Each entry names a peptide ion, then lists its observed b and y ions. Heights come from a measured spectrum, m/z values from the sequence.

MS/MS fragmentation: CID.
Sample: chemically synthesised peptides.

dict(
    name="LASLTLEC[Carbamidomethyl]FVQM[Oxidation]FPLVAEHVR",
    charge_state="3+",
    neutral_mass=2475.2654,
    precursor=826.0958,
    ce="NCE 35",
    mz=np.array([272.160, 274.187, 306.167, 355.701, 385.245, 411.246, 412.243, 460.769, 486.292, 534.303, 540.289, 599.376, 607.821, 611.326, 671.850, 710.394, 721.385, 728.419, 794.919, 874.934, 888.450, 920.531, 939.456, 995.997, 1035.518, 1067.600, 1102.050, 1134.586, 1182.098, 1214.635, 1262.645, 1342.694, 1409.680, 1441.762, 1556.749, 1653.802, 1748.861, 1936.991]),
    abundance=np.array([2, 1, 1, 2, 2, 2, 1, 10, 4, 5, 4, 9, 9, 13, 14, 12, 10, 6, 21, 68, 4, 23, 100, 89, 4, 8, 5, 4, 15, 2, 2, 2, 2, 1, 1, 1, 1, 1]),
    assignment=["b3", "y2", "y5++", "y6++", "b4", "y3", "y7++", "y8++", "b5", "y9++", "y4", "b6", "y10++", "y5", "y11++", "y6", "y12++", "b7", "y13++", "y14++", "b8", "y8", "y15++", "y16++", "b9", "y9", "b19++", "b10", "y20++", "y10", "b11", "y11", "b12", "y12", "b13", "b14", "y14", "b17"]
)

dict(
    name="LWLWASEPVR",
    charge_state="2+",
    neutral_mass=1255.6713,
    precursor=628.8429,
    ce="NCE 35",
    mz=np.array([175.119, 274.187, 300.171, 329.680, 371.240, 413.255, 422.719, 479.261, 500.283, 572.301, 587.315, 599.334, 658.352, 670.371, 757.403, 844.431, 886.446, 957.515, 983.499, 1082.567, 1143.595]),
    abundance=np.array([1, 1, 64, 1, 38, 35, 1, 9, 20, 10, 57, 31, 64, 31, 12, 94, 20, 100, 1, 4, 1]),
    assignment=["y1", "y2", "b2", "y6++", "y3", "b3", "y7++", "y8++", "y4", "y9++", "y5", "b4", "y6", "b5", "b6", "y7", "b7", "y8", "b8", "b9", "y9"]
)

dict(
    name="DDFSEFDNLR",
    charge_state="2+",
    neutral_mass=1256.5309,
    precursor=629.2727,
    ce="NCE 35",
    mz=np.array([175.119, 231.061, 288.203, 378.130, 397.196, 402.246, 440.712, 465.162, 514.246, 517.273, 571.759, 594.204, 664.341, 741.273, 793.384, 856.300, 880.416, 970.342, 1027.484, 1083.427, 1142.511]),
    abundance=np.array([1, 5, 9, 25, 1, 15, 1, 19, 64, 40, 4, 29, 100, 21, 48, 10, 92, 5, 12, 10, 1]),
    assignment=["y1", "b2", "y2", "b3", "y6++", "y3", "y7++", "b4", "y8++", "y4", "y9++", "b5", "y5", "b6", "y6", "b7", "y7", "b8", "y8", "b9", "y9"]
)

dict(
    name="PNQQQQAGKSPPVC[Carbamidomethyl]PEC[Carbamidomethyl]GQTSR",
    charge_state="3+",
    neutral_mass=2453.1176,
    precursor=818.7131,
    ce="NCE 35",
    mz=np.array([340.162, 363.199, 419.180, 467.706, 468.220, 490.749, 491.257, 534.265, 548.279, 582.791, 596.279, 597.255, 645.782, 680.852, 694.308, 708.309, 724.337, 737.824, 760.867, 795.374, 809.394, 830.383, 837.352, 852.396, 865.901, 873.915, 929.930, 934.405, 953.930, 980.491, 982.441, 993.960, 1046.470, 1067.523, 1094.435, 1122.018, 1140.510, 1164.576, 1179.040, 1193.504, 1290.557, 1360.697, 1387.609, 1474.641, 1520.727]),
    abundance=np.array([3, 2, 1, 4, 11, 1, 1, 4, 11, 3, 4, 3, 6, 4, 100, 11, 5, 16, 12, 6, 3, 8, 3, 2, 19, 4, 10, 40, 1, 10, 2, 11, 1, 16, 23, 8, 1, 1, 1, 4, 11, 4, 7, 3, 1]),
    assignment=["b3", "y3", "y7++", "y8++", "b4", "b9++", "y4", "b10++", "y5", "b11++", "b5", "y10++", "y11++", "b13++", "y12++", "y6", "b6", "y13++", "b14++", "b7", "b15++", "y15++", "y7", "b8", "y16++", "b16++", "y17++", "y8", "b17++", "b9", "b18++", "y18++", "b19++", "b10", "y9", "y20++", "b21++", "b11", "y21++", "y10", "y11", "b13", "y12", "y13", "b14"]
)